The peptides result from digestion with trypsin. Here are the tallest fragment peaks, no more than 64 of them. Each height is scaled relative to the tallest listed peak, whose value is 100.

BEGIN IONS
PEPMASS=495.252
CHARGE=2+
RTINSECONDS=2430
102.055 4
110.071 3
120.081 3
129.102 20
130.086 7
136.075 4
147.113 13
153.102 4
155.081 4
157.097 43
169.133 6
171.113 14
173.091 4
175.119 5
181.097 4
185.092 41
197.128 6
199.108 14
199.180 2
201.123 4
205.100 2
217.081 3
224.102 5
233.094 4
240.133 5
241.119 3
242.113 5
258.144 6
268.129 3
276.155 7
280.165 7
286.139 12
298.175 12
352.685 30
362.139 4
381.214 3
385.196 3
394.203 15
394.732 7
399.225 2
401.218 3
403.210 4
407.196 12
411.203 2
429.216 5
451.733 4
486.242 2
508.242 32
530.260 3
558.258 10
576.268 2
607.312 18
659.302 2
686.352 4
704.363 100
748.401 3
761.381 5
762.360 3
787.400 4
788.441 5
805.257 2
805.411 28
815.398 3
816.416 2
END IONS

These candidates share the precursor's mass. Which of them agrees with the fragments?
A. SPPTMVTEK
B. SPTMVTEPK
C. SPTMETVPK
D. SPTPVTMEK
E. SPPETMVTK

Select D (SPTPVTMEK). Matches (b and y ions) = 7 for A, 8 for B, 8 for C, 12 for D and 5 for E.

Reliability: 0.99
Peaks accounted for:
| m/z | ion |
|---|---|
| 704.363 | y6 |
| 157.097 | a2 |
| 185.092 | b2 |
| 508.242 | y4 |
| 352.685 | y6^2+ |
| 805.411 | y7 |
| 129.102 | y1-H2O |
| 607.312 | y5 |
| 394.203 | y7-H2O^2+ |
| 171.113 | int. PT-CO |
| 199.108 | int. PT |
| 147.113 | y1 |
| 286.139 | b3 |
| 407.196 | y3 |
| 298.175 | int. TPV |
| 558.258 | int. PVTME |
| 276.155 | y2 |
| 130.086 | y1-NH3 |
| 280.165 | int. TPV-H2O |
| 169.133 | int. PV-CO |
| 258.144 | a3 |
| 197.128 | int. PV |
| 429.216 | int. PVTM |
| 181.097 | int. PT-H2O |
| 451.733 | y8^2+ |
| 787.400 | y7-H2O |
| 686.352 | y6-H2O |
| 403.210 | y7^2+ |
| 102.055 | Imm-E |
| 201.123 | int. VT |
| 362.139 | int. TME |
| 233.094 | int. TM |
| 268.129 | b3-H2O |
| 205.100 | int. TM-CO |
| 486.242 | prec-H2O^2+ |
| 399.225 | int. TPVT |